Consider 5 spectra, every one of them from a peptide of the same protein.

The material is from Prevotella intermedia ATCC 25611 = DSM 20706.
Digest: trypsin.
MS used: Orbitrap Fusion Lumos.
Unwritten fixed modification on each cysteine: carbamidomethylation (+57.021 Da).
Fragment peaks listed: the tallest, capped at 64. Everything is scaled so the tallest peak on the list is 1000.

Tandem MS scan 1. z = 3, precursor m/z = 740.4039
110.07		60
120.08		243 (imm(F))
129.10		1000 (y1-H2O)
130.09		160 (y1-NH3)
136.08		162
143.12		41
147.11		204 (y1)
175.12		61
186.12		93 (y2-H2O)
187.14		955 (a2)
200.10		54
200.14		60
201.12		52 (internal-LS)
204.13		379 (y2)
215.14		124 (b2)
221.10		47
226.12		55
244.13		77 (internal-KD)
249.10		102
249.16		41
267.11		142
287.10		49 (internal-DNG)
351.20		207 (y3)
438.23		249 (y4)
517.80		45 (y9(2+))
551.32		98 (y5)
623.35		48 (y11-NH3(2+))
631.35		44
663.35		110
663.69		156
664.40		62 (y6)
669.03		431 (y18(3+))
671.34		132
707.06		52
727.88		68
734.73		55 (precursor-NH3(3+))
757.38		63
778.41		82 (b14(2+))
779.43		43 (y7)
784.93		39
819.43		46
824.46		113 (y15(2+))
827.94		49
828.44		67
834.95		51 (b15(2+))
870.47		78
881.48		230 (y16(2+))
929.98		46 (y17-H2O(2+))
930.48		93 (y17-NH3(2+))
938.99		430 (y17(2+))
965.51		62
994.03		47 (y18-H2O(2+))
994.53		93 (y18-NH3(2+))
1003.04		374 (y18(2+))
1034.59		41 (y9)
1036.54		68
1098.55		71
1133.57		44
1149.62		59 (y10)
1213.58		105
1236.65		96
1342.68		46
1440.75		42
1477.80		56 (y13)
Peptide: TIKDNGLTNIDRVDILSFGK (confidence 99%)
Apparently also in the isolation window: AKVESAGNLLSIADNLSNFKK (3+, m/z 740.40): b2 200.14, b8 757.38, b9 870.47, y8 965.51, y9 1036.54, y11 1236.65

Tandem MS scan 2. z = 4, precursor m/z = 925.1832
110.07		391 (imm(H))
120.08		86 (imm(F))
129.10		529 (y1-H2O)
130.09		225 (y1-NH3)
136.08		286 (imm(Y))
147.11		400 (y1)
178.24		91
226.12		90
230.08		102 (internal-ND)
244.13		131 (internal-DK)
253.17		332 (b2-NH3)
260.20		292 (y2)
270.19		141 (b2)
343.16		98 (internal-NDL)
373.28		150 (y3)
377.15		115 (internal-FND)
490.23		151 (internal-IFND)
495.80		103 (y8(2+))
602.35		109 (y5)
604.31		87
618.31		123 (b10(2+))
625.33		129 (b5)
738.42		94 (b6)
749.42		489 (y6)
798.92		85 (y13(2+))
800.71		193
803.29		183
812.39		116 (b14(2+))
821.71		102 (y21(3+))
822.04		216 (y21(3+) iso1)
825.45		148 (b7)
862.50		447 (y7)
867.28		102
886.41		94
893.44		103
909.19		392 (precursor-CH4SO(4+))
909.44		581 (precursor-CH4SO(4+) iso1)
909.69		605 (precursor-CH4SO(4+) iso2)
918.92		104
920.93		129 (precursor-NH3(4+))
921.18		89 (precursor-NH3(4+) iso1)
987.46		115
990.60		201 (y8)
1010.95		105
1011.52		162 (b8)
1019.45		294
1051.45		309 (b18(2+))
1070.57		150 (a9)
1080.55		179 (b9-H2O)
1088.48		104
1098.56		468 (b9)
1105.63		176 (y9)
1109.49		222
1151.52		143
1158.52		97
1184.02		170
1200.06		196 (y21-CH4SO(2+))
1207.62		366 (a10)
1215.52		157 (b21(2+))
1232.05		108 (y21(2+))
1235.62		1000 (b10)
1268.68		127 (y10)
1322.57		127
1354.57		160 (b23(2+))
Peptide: IRPEEISWSHPGSM[Oxidation]M[Oxidation]ESDVNDYDKIFNDLIK (confidence 99%)

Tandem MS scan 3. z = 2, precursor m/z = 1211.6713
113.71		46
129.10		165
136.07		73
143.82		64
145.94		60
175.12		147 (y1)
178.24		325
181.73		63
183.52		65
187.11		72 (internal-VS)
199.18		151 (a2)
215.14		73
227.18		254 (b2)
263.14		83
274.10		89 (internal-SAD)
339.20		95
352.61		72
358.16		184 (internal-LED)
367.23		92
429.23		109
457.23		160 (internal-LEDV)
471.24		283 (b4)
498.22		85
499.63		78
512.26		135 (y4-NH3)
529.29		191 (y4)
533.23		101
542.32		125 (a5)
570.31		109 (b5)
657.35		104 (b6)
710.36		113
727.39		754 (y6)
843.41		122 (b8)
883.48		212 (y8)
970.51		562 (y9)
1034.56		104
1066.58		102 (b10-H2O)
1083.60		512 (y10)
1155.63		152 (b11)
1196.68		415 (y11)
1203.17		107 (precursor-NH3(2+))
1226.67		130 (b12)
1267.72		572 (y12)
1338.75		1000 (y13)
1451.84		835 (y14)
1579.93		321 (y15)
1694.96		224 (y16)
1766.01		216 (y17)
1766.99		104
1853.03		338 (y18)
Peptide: ILEDVSADKIAALISGVPTPWAR (confidence 99%)

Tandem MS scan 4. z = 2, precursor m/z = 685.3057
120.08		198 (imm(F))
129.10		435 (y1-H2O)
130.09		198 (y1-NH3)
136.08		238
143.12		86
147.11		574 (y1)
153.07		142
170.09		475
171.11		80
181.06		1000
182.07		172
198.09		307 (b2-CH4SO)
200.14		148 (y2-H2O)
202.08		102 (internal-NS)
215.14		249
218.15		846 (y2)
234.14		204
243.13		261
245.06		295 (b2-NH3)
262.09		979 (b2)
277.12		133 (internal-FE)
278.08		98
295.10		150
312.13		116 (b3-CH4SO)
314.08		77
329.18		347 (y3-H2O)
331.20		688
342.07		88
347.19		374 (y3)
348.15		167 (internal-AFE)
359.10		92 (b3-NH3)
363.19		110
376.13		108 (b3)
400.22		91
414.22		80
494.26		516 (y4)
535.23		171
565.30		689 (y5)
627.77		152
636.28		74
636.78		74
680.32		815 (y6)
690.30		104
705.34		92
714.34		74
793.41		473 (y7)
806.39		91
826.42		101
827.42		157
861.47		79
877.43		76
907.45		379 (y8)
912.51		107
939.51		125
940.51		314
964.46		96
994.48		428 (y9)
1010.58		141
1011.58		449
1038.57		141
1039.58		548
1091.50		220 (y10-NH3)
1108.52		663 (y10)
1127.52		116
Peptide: NM[Oxidation]NSNLDAFEAK (confidence 99%)

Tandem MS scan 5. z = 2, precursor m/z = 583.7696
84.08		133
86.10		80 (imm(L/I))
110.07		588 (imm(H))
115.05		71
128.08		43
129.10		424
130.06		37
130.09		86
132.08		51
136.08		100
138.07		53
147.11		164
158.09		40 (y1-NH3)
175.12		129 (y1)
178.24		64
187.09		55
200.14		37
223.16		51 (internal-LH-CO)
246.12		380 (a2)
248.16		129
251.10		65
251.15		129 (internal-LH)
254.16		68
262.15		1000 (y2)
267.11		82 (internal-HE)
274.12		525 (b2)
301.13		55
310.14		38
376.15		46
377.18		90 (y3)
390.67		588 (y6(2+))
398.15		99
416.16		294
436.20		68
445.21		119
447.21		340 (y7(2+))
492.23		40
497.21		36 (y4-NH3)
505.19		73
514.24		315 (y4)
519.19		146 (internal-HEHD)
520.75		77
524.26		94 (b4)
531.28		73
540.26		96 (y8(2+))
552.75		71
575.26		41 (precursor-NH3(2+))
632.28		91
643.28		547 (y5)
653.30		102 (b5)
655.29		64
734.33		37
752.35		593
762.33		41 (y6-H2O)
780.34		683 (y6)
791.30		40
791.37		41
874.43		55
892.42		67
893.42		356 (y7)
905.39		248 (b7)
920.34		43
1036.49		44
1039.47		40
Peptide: SWLHEHDSR (confidence 99%)
Apparently also in the isolation window: DYHPYDETK (2+, m/z 584.25): y1 147.11, y2 248.16, b3 416.16, y4 492.23, y5 655.29, y6 752.35, b6 791.30, b7 920.34

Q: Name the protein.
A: Uncharacterized protein (CUB97_09340, A0A2M8MB08).

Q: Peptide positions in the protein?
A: ILEDVSADKIAALISGVPTPWAR (39-61), NMNSNLDAFEAK (220-231), SWLHEHDSR (624-632), IRPEEISWSHPGSMMESDVNDYDKIFNDLIK (706-736), TIKDNGLTNIDRVDILSFGK (909-928).

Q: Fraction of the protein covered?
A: A total of 95 of 1131 residues (8%).